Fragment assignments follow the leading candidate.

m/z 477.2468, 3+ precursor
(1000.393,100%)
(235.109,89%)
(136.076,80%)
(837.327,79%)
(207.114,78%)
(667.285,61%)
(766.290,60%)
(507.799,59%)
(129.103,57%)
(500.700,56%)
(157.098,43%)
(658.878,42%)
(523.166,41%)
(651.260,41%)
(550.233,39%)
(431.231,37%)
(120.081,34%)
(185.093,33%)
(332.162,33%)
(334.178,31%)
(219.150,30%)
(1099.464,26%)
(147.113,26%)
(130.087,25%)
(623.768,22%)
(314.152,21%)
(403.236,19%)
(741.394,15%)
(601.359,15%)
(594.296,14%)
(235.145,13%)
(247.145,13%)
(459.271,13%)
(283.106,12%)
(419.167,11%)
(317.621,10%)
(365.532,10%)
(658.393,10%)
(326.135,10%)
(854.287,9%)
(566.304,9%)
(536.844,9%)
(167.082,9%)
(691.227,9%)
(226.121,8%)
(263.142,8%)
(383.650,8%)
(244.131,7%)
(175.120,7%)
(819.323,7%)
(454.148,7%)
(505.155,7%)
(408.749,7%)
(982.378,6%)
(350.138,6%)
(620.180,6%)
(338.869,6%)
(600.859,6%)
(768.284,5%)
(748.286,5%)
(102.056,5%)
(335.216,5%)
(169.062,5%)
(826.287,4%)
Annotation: {"175.12": "y(1) +R", "335.22": "y(6)²⁺", "408.75": "y(7)²⁺ +F", "459.27": "y(8)²⁺ +T", "507.80": "y(9)²⁺ +P", "169.06": "b(2)-H2O", "283.11": "b(3)-H2O", "102.06": "a(1)", "120.08": "immonium F"}
Peptide: EGNDPTFGARPLR
Conf.: 0.90
Other contenders: none found
Modifications: none
Calculated mass: 1428.7110 Da
Share of listed intensity explained: 9%
Bond coverage: 5 of 12
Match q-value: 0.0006
Observed mass: 1428.719 Da

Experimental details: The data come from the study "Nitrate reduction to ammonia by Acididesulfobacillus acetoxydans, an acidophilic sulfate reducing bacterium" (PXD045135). Sample from Acididesulfobacillus acetoxydans. Experimental condition: strain: DSM 29876; material: cells; medium: anoxic basal medium with glycerol and yeast extract; time: mid-exponential phase; treatment: sulfate as electron acceptor (20 mM sulfate). Protein digestion was performed with trypsin. Instrument = Orbitrap Exploris 480; fragmentation = HCD.